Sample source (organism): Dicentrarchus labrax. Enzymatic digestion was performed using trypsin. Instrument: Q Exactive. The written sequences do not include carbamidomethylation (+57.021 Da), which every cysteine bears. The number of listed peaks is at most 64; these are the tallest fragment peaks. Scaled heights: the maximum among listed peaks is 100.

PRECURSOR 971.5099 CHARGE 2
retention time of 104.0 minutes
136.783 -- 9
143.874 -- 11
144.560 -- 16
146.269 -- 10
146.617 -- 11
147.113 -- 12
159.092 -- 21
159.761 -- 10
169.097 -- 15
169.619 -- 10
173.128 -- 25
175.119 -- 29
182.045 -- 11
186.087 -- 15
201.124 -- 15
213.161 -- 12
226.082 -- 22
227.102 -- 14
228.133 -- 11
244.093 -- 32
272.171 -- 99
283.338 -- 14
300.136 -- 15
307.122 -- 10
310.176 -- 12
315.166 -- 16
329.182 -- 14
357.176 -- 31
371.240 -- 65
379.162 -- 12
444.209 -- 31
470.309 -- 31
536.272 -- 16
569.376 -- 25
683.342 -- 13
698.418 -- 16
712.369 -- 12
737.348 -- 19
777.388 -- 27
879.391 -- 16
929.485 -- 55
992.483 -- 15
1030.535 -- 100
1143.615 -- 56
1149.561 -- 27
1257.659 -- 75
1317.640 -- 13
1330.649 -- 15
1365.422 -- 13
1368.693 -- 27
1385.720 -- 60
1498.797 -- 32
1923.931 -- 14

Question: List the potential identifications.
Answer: {"TVNELQNLTCAEVVVPR": "very high"}

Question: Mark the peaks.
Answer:
mz,ion
1030.535,y9
272.171,y2
1257.659,y11
371.240,y3
1385.720,y12
1143.615,y10
929.485,y8
1498.797,y13
244.093,int. NE
444.209,b4
470.309,y4
357.176,int. NEL
175.119,y1
1368.693,y12-NH3
173.128,a2
569.376,y5
226.082,int. NE-H2O
698.418,y6
315.166,b3
201.124,b2
329.182,int. NLT
228.133,int. NL